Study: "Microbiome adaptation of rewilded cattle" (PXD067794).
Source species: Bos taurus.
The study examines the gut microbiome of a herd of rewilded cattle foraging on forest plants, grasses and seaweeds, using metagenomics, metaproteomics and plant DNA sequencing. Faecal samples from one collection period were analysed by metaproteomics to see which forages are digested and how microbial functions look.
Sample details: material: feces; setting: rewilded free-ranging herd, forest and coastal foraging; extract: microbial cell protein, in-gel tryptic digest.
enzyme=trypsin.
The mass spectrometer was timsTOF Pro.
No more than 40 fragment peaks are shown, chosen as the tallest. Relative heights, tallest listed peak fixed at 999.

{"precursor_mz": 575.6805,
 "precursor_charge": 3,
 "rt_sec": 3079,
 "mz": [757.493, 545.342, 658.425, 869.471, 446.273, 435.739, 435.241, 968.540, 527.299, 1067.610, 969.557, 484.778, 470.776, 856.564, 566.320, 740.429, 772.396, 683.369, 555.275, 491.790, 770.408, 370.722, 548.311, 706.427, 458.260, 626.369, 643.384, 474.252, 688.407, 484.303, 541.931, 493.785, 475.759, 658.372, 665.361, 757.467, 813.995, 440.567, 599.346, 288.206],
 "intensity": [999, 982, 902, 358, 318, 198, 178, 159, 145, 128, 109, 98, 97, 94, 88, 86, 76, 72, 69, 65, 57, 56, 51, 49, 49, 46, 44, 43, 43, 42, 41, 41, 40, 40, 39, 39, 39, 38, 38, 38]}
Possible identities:
1. VSKPTLNEVVIVSAIR: probable
PTMs: none
Elemental formula: C77H137N21O23
Calculated mass: 1724.0196 Da
Error: +0.0 ppm
Bonds covered: 7 of 15
Protein match: Acetyl-CoA acetyltransferase, mitochondrial (ACAT1, Q29RZ0)
Protein's organism: Bos taurus
Measured neutral mass: 1724.020 Da
Termini: one end was not made by the enzyme
Residues whose order the peaks leave open: V1-N7, S13-A14, I15-R16
Peak labels:
* 288.21 = y2+
* 370.72 = b7++
* 435.24 = b8++
* 435.74 = b8++ M+1
* 446.27 = y4+
* 484.30 = y9-H2O++
* 484.78 = b9++
* 545.34 = y5+
* 555.28 = int. PTLNE
* 658.43 = y6+
* 740.43 = b7+
* 757.49 = y7+
* 856.56 = y8+
* 869.47 = b8+
* 968.54 = b9+
* 1067.61 = b10+